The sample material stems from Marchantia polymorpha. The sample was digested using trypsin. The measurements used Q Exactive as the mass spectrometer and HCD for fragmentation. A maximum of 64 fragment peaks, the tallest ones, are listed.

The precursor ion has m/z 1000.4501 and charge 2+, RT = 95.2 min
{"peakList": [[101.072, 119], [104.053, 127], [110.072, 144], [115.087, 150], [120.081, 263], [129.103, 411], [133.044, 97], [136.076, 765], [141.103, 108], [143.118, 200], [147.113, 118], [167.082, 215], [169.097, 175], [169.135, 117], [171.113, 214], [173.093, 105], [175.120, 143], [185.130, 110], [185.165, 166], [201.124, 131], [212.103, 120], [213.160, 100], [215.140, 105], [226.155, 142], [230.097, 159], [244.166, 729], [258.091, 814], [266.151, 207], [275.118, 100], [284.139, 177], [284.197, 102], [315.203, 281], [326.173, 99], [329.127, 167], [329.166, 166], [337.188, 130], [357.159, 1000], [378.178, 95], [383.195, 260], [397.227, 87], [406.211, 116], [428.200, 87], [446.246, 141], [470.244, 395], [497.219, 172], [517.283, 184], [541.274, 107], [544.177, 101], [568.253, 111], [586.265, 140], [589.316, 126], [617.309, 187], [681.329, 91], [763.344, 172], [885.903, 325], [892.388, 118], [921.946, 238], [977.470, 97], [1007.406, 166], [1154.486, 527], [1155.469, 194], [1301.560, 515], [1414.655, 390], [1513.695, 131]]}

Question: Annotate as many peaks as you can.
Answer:
* 104.053 = imm(M)
* 120.081 = imm(F)
* 129.103 = y(1)-18
* 133.044 = imm(C(cam))
* 147.113 = y(1)
* 212.103 = b(3)-18
* 226.155 = y(2)-18
* 244.166 = y(2)
* 315.203 = y(3)
* 329.127 = int. APC[Carbamidomethyl]
* 357.159 = int. PC[Carbamidomethyl]V
* 446.246 = y(4)
* 470.244 = int. PC[Carbamidomethyl]VL
* 517.283 = y(5)
* 568.253 = b(6)-18
* 586.265 = b(6)
* 617.309 = int. PC[Carbamidomethyl]VLF
* 681.329 = b(7)-18
* 763.344 = y(7)
* 885.903 = y(15)(2+)
* 892.388 = y(8)
* 1007.406 = y(9)
* 1154.486 = y(10)
* 1301.560 = y(11)
* 1414.655 = y(12)
* 1513.695 = y(13)

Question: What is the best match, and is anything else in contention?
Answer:
* ASAPC[Carbamidomethyl]VLFFDEMDAMAPK - 99%

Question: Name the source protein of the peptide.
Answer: AAA+ ATPase domain-containing protein (AXG93_312s1050, A0A176W931), residues 816 to 833.

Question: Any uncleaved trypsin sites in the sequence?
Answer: No missed cleavages.

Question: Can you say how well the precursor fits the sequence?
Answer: -1.6 ppm, based on a calculated m/z of 1000.4517.